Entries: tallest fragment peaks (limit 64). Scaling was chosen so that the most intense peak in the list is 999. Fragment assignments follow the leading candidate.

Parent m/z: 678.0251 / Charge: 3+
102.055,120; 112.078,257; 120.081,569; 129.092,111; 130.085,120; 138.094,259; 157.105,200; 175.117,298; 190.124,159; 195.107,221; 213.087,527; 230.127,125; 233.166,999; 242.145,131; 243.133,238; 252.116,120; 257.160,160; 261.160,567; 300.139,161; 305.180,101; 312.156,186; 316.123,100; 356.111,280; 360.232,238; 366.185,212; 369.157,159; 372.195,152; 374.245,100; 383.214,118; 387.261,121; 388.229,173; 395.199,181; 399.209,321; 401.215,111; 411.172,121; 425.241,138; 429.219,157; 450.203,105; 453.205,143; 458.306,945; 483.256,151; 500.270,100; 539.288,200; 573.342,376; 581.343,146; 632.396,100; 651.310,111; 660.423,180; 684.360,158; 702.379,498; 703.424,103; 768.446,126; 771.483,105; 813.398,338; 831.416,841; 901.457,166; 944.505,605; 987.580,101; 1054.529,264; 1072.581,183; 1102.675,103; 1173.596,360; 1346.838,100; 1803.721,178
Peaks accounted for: 175.117 y1 +R, 458.306 y4 +ALV, 573.342 y5 +D, 702.379 y6 +E, 831.416 y7 +E, 944.505 y8 +L, 1072.581 y9 +Q, 1173.596 y10 +T, 261.160 b2 +IF, 374.245 b3 +L, 257.160 y2-NH3, 684.360 y6-H2O, 813.398 y7-H2O, 233.166 a2, 213.087 int PD, 243.133 int LE, 312.156 int PDV, 102.055 imm. E, 120.081 imm. F
Peptide: IFLSSPDVTQLEEDALVR (99%)
Elemental formula: C90H146N22O31
Precursor error: +0.5 ppm
Intensity explained: 53%
Backbone bonds with an ion: 10 of 17
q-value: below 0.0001
Organism: Corynebacterium glutamicum
Precursor neutral mass: 2031.053 Da

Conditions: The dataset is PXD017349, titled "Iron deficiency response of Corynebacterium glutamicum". The sample material stems from Corynebacterium glutamicum ATCC 13032. Recorded for this sample: strain: ATCC 13032; genotype: wild type; material: cells; medium: glucose minimal medium; time: late exponential phase; treatment: regular iron; dose: 36 µM iron. Proteins were digested with trypsin. The mass spectrometer used for acquisition was TripleTOF 6600.